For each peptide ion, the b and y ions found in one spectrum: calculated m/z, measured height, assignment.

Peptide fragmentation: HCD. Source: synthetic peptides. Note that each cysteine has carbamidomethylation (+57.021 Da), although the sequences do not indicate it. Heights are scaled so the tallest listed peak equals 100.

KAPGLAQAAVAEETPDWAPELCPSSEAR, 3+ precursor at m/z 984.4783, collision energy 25
175.119 2 [y1]; 200.139 3 [b2]; 246.156 4 [y2]; 369.219 1 [b8++]
375.199 1 [y3]; 403.677 1 [y7++]; 404.737 1 [b9++]; 454.272 2 [b10++]
462.231 1 [y4]; 489.790 2 [b11++]; 549.263 1 [y5]; 554.311 2 [b12++]
573.266 40 [y10++]; 608.785 6 [y11++]; 618.833 5 [b13++]; 646.315 29 [y6]
666.393 3 [b7]; 669.357 7 [b14++]; 701.825 1 [y12++]; 717.883 1 [b15++]
737.430 3 [b8]; 775.396 3 [b16++]; 806.346 21 [y7]; 807.865 15 [y14++]
858.388 3 [y15++]; 868.436 7 [b17++]; 903.955 11 [b18++]; 907.536 12 [b10]
919.430 10 [y8]; 952.481 2 [b19++]; 978.573 6 [b11]; 1048.473 4 [y9]
1107.616 5 [b12]; 1143.521 1 [y21++]; 1145.526 100 [y10]; 1153.560 1 [b22++]
1216.563 20 [y11]; 1236.658 7 [b13]; 1337.706 21 [b14]; 1402.642 4 [y12]
1517.669 2 [y13]; 1549.786 3 [b16]; 1614.722 14 [y14]; 1715.769 2 [y15]
1735.865 1 [b17]; 1806.902 7 [b18]

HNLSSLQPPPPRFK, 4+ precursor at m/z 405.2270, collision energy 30
147.113 23 [y1]; 252.109 39 [b2]; 280.169 8 [y7+++]; 322.698 42 [y5++]
365.193 22 [b3]; 371.224 84 [y6++]; 419.750 69 [y7++]; 450.282 3 [y3]
452.225 8 [b4]; 494.281 2 [y13+++]; 536.283 1 [b10++]; 539.257 50 [b5]
547.335 34 [y4]; 627.354 9 [y11++]; 644.388 100 [y5]; 652.341 19 [b6]
741.441 64 [y6]; 838.493 2 [y7]

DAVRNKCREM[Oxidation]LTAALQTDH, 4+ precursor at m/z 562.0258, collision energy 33
156.077 100 [y1]; 187.071 6 [b2]; 250.609 2 [y4++]; 271.104 13 [y2]
307.151 5 [y5++]; 342.669 1 [y6++]; 372.151 19 [y3]; 426.201 4 [b10+++]
463.896 2 [b11+++]; 497.578 4 [b12+++]; 500.210 13 [y4]; 521.257 9 [b13+++]
544.936 4 [b14+++]; 613.294 16 [y5]; 623.293 2 [y11++]; 625.317 2 [b16+++]
638.798 6 [b10++]; 684.331 10 [y6]; 695.340 6 [b11++]; 745.864 9 [b12++]
755.368 8 [y7]; 781.382 24 [b13++]; 816.901 33 [b14++]; 873.443 4 [b15++]

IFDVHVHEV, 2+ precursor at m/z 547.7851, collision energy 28
118.086 51 [y1]; 261.160 30 [b2]; 376.187 37 [b3]; 384.188 58 [y3]
417.709 23 [y7++]; 424.724 12 [b7++]; 475.255 11 [b4]; 483.256 22 [y4]
489.246 29 [b8++]; 491.243 96 [y8++]; 620.315 47 [y5]; 719.383 34 [y6]
834.410 100 [y7]; 848.441 22 [b7]; 981.479 52 [y8]

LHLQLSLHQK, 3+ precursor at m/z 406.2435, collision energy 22
147.113 8 [y1]; 206.619 10 [y3++]; 246.650 7 [b4++]; 251.150 79 [b2]
263.161 4 [y4++]; 275.171 11 [y2]; 306.677 11 [y5++]; 346.708 10 [b6++]
363.219 9 [y6++]; 364.234 13 [b3]; 412.230 40 [y3]; 427.248 12 [y7++]
471.780 10 [b8++]; 483.790 100 [y8++]; 492.293 49 [b4]; 525.314 31 [y4]
535.809 4 [b9++]; 552.320 41 [y9++]; 605.377 16 [b5]; 612.346 47 [y5]
692.409 15 [b6]; 725.430 29 [y6]; 805.493 2 [b7]

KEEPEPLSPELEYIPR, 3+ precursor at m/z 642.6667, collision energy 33
175.119 14 [y1]; 242.624 1 [b4++]; 258.145 4 [b2]; 272.172 65 [y2]
274.663 1 [y4++]; 307.145 4 [b5++]; 355.671 12 [b6++]; 385.256 27 [y3]
387.187 18 [b3]; 395.727 2 [y6++]; 412.213 2 [b7++]; 455.729 8 [b8++]
484.240 7 [b4]; 504.256 1 [b9++]; 508.774 81 [y8++]; 548.319 97 [y4]
552.290 7 [y9++]; 568.777 2 [b10++]; 613.283 100 [b5]; 625.319 1 [b11++]
657.359 2 [y11++]; 677.362 88 [y5]; 689.840 1 [b12++]; 710.336 10 [b6]
790.446 81 [y6]; 823.420 31 [b7]; 910.452 37 [b8]; 919.488 34 [y7]
1016.541 50 [y8]; 1103.573 15 [y9]; 1136.547 13 [b10]; 1216.657 1 [y10]
1249.631 1 [b11]; 1378.674 1 [b12]

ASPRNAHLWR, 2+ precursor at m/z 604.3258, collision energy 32
159.076 16 [b2]; 175.119 100 [y1]; 361.198 12 [y2]; 367.688 13 [b7++]
517.270 51 [b9++]; 525.291 28 [y8++]; 611.341 20 [y4]; 734.369 22 [b7]
796.421 15 [y6]; 847.453 22 [b8]; 1033.533 39 [b9]

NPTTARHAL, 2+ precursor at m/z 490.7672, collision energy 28
203.139 12 [y2]; 212.103 24 [b2]; 248.653 3 [y4++]; 313.151 10 [b3]
334.696 4 [y6++]; 340.198 5 [y3]; 385.219 31 [y7++]; 389.701 23 [b7++]
425.220 36 [b8++]; 433.746 100 [y8++]; 496.299 9 [y4]; 567.336 23 [y5]
641.337 8 [b6]; 668.384 76 [y6]; 769.432 58 [y7]; 778.395 9 [b7]
866.484 5 [y8]

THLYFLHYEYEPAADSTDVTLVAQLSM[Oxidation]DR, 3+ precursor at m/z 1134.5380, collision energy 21
239.114 9 [b2]; 290.146 9 [y2]; 437.181 28 [y3]; 524.213 67 [y4]
637.297 28 [y5]; 765.356 45 [y6]; 836.393 100 [y7]; 925.923 9 [b15++]
935.461 61 [y8]; 953.465 30 [y18++]; 1048.546 38 [y9]; 1077.476 23 [b18++]
1127.010 57 [b19++]; 1149.593 45 [y10]; 1177.534 12 [b20++]; 1234.076 12 [b21++]
1283.610 29 [b22++]; 1496.684 32 [b11]

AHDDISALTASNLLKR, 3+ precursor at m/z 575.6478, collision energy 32
175.119 75 [y1]; 209.103 100 [b2]; 303.214 12 [y2]; 324.130 11 [b3]
355.659 9 [b7++]; 365.732 21 [y6++]; 401.251 23 [y7++]; 416.298 25 [y3]
439.157 11 [b4]; 451.775 52 [y8++]; 462.725 22 [b9++]; 508.317 17 [y9++]
529.382 14 [y4]; 587.351 31 [y11++]; 639.273 30 [b6]; 643.425 24 [y5]
710.310 74 [b7]; 730.457 94 [y6]; 758.920 66 [y14++]; 801.494 74 [y7]
823.394 54 [b8]; 902.542 85 [y8]; 1015.626 15 [y9]

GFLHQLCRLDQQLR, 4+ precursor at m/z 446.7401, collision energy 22
175.119 1 [y1]; 205.097 7 [b2]; 288.203 4 [y2]; 292.153 1 [b5++]
416.262 3 [y3]; 443.907 1 [y10+++]; 455.240 1 [b4]; 456.900 1 [b11+++]
464.770 1 [y7++]; 489.593 14 [y11+++]; 527.288 100 [y12+++]; 544.320 1 [y4]
544.785 5 [y8++]; 576.310 3 [y13+++]; 583.299 1 [b5]; 601.327 3 [y9++]
620.816 2 [b10++]; 665.356 14 [y10++]; 684.846 2 [b11++]; 733.886 1 [y11++]
748.875 1 [b12++]